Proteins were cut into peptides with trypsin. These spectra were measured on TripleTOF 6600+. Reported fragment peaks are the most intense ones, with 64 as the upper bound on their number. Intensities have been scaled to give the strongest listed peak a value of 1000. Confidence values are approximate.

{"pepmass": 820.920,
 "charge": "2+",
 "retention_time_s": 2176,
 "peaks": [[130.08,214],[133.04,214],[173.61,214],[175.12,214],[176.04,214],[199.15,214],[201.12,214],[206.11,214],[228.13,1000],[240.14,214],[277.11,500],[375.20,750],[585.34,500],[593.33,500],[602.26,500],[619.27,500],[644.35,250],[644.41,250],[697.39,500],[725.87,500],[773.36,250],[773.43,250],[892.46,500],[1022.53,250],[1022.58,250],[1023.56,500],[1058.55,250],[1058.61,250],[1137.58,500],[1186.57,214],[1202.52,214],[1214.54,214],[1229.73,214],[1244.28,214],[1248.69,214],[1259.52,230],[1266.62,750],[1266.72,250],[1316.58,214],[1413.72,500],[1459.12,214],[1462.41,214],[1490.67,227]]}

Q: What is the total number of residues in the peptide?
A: Residues: 13.

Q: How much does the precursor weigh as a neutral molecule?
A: It comes to 1639.825 Da, via (m/z − 1.00728) × 2.

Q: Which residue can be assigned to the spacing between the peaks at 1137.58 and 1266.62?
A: The distance between the peaks is 129.04, which fits the residue mass of glutamate (E), 129.04.

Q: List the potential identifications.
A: INFEDPDILFYVR
Estimated probability: 0.99

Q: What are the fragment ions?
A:
  228.13 b2
  375.20 b3
  1266.62 y10
  619.27 b5
  697.39 y5
  1137.58 y9
  1413.72 y11
  1022.58 y8
  175.12 y1
  1186.57 b10-H2O

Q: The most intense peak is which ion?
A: At m/z 228.13 the ion is b2, which denotes the first 2 residues (IN), charge 1+.